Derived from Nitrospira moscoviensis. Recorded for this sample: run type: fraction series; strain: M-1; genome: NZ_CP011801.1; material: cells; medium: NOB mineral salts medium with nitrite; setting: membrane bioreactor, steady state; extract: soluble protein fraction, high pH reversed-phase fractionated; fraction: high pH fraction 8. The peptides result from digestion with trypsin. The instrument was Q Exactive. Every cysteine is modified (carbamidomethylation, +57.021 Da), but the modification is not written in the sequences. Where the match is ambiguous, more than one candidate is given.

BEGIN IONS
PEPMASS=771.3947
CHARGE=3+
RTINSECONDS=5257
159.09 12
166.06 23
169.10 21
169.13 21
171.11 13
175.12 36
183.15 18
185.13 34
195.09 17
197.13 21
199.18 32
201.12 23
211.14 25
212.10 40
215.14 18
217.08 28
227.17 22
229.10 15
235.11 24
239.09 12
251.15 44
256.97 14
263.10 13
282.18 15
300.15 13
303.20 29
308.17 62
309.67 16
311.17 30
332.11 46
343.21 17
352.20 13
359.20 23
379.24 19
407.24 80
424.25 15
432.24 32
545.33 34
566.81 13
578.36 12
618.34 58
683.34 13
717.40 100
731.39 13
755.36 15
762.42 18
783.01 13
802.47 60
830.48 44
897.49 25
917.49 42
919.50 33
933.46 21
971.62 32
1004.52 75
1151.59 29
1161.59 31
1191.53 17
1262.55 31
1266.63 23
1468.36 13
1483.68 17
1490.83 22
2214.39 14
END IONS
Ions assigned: b7 (717.40) | b4 (407.24) | y10 (1004.52) | b3 (308.17) | y8 (802.47) | b6 (618.34) | int SED (332.11) | b2 (251.15) | b8 (830.48) | y9 (917.49) | int PN (212.10) | y5 (545.33) | y4 (432.24) | int LL-CO (199.18) | b11 (1161.59) | int VPN (311.17) | y11 (1151.59) | y3 (303.20) | int SE (217.08) | int FS (235.11) | y12 (1266.63) | int LS (201.12) | b7++ (359.20) | int LL (227.17) | int VP (197.13) | int VP-CO (169.13) | a4 (379.24) | int HG (195.09) | b6++ (309.67) | int PNVL (424.25) | int DF (263.10) | int LEG (300.15)
Potential peptides:
  IHGVPNVLSEDFSDGSLLEGVK - secure, 99%
PTMs: none | Chemical formula: C102H162N26O35 | Backbone bonds with an ion: 14 of 21 | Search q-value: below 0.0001 | Source protein: PIN domain-containing protein (NITMOv2_3055, A0A0K2GF36) | Location: 115-136 | Taxon: Nitrospira moscoviensis | Observed mass: 2311.162 Da | Order taken from the database: I1-H2, P5-N6, S9-E10, G15-L17, G20-K22